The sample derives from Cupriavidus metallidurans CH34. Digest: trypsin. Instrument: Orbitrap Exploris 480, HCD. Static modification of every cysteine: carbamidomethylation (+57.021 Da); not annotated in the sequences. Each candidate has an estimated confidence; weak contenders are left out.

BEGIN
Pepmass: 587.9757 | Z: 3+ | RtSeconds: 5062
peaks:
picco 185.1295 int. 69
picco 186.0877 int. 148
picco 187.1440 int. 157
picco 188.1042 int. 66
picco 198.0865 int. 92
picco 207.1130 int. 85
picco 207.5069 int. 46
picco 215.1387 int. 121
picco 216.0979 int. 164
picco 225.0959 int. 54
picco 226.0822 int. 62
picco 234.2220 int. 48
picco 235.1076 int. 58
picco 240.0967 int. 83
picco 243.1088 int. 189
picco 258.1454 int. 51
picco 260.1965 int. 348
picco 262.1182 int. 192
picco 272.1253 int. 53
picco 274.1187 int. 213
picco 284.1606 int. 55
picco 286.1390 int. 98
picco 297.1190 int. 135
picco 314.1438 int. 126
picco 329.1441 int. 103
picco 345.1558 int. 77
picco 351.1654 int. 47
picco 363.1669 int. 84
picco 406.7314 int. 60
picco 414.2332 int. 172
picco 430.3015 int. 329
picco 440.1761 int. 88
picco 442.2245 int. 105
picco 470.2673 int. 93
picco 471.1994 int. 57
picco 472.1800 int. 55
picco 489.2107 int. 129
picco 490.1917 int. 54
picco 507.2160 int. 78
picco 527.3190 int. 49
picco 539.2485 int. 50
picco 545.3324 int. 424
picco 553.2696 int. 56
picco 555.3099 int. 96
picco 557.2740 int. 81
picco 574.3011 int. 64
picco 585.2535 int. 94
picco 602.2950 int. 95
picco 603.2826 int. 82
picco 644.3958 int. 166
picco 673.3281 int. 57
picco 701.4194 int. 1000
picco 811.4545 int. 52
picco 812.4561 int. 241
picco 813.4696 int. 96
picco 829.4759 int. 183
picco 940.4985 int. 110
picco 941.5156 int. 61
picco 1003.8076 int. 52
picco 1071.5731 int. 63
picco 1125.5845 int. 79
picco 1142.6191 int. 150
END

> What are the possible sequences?
* GSFNTIANQQGVDGIIK (confidence 0.99)

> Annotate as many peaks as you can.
[(185.13, "internal IA"), (186.09, "internal AN"), (187.14, "y3(2+)"), (188.10, "internal NT-CO"), (198.09, "internal NT-H2O"), (207.11, "internal SF-CO"), (215.14, "internal TI"), (216.10, "internal NT"), (235.11, "internal SF"), (243.11, "internal NQ"), (260.20, "y2"), (262.12, "internal FN"), (272.13, "internal GVD"), (274.12, "b3-H2O"), (286.14, "internal DGI"), (314.14, "internal ANQ"), (329.14, "internal GVDG"), (345.16, "internal FNT-H2O"), (363.17, "internal FNT"), (406.73, "y8-NH3(2+)"), (430.30, "y4"), (470.27, "y9-H2O(2+)"), (489.21, "b5-H2O"), (490.19, "b5-NH3"), (507.22, "b5"), (527.32, "y5-H2O"), (545.33, "y5"), (602.30, "b6-H2O"), (603.28, "b6-NH3"), (644.40, "y6"), (673.33, "b7-H2O"), (701.42, "y7"), (812.46, "y8-NH3"), (829.48, "y8"), (940.50, "y9-NH3"), (1071.57, "y10"), (1125.58, "y11-NH3"), (1142.62, "y11")]

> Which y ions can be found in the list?
y2, y3, y4, y5, y6, y7, y8, y10 and y11.

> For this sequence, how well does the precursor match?
The calculated m/z comes out at 587.9758, for an error of -0.3 ppm.